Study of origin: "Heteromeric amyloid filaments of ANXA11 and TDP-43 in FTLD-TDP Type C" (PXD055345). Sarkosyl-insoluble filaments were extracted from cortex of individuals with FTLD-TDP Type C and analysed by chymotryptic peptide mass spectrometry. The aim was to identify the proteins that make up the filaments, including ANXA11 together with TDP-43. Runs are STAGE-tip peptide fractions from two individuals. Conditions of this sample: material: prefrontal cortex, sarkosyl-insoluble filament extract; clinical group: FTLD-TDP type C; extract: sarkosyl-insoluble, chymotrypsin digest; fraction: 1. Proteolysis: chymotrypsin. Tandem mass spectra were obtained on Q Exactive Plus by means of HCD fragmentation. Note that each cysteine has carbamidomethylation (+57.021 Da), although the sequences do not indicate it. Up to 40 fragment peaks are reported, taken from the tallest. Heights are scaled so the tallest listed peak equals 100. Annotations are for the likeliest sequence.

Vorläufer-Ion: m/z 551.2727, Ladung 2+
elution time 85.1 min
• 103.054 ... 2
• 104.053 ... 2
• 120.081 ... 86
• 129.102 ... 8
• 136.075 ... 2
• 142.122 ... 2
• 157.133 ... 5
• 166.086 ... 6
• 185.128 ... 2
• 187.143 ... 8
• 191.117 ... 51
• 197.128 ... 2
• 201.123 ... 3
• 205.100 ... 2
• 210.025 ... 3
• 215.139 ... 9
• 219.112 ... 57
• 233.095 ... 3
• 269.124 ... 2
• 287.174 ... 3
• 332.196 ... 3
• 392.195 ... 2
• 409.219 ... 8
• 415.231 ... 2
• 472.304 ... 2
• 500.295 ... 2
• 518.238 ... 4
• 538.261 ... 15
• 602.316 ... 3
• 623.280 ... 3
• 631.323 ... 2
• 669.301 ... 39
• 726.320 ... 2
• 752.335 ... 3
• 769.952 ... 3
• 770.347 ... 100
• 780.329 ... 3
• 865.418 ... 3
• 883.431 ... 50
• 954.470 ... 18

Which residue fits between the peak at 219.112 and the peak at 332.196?
Observed difference: 113.084. Matching residue: leucine or isoleucine (L/I). Residue mass: 113.084.

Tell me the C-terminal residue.
It is phenylalanine (F).

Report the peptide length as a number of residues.
9 amino acid residues.

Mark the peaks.
166.086: y1, 409.219: y3, 538.261: y4, 669.301: y5, 770.347: y6, 883.431: y7, 954.470: y8, 219.112: b2, 332.196: b3, 392.195: y3-NH3, 752.335: y6-H2O, 865.418: y7-H2O, 415.231: b4-H2O, 191.117: a2, 157.133: internal AI-CO, 185.128: internal AI, 187.143: internal IT-CO, 197.128: internal IT-H2O, 205.100: internal TM-CO, 215.139: internal IT, 233.095: internal TM, 518.238: internal TMER, 104.053: immonium M, 120.081: immonium F

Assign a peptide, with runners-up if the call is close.
FAITMERSF
Probability correct: 0.99
Other contenders: none in contention

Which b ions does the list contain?
b2 and b3.